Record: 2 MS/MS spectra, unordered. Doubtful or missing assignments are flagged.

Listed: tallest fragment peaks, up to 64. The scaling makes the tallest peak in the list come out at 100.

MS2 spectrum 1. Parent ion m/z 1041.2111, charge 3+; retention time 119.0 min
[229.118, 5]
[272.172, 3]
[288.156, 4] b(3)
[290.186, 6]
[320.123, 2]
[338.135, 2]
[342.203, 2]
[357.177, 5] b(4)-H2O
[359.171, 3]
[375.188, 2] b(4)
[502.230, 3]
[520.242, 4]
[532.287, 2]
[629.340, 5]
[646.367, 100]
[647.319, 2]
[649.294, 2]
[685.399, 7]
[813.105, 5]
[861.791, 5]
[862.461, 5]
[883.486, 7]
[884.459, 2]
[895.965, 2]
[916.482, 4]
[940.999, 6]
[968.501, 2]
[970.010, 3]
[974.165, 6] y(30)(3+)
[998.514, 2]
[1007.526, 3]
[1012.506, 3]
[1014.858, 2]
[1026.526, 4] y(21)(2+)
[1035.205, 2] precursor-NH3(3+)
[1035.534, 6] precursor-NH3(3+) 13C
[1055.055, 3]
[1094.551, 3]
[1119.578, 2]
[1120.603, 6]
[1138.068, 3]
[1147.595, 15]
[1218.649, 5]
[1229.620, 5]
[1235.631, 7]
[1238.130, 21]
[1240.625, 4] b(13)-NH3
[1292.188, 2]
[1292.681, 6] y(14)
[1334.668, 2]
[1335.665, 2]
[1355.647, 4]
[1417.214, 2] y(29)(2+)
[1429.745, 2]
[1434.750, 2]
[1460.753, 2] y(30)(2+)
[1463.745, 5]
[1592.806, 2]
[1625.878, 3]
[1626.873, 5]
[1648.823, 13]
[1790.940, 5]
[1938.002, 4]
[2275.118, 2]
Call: SLSSSLQAPVVSTVGMQRLGTTPSVYGGAGGR selected as M+1
Assignment confidence: 0.60
Competing matches: nothing close

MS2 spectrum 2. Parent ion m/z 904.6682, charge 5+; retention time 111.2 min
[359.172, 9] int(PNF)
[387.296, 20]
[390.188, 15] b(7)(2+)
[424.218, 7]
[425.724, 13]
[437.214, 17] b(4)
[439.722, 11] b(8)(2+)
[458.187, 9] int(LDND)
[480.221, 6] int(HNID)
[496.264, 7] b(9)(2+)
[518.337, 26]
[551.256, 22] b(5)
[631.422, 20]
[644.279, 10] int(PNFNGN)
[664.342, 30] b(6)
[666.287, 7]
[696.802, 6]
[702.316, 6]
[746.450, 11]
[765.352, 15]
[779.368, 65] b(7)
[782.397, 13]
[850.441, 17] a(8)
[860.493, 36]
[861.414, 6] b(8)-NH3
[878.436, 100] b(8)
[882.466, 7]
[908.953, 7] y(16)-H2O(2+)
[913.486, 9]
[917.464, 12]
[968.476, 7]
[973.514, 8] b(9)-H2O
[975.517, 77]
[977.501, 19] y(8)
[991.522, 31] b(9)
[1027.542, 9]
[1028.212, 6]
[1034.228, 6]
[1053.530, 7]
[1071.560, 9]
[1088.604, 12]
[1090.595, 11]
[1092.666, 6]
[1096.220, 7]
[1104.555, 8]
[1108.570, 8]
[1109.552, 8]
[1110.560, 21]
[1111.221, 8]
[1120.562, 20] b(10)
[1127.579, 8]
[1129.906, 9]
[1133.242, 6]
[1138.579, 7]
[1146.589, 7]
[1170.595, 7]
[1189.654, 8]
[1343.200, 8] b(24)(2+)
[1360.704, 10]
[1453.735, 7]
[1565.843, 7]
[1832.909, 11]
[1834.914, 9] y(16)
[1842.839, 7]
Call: LGEHNIDVLEGNE[Methyl]QFINAAK[Methyl]IITHPNFNGNTLDNDIM[Oxidation]LIK
Assignment confidence: 0.30
Competing matches: nothing close

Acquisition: Sample from Pleuromamma xiphias. The sample was digested using trypsin. The fragmentation method was HCD, and the measurements were made on Q Exactive.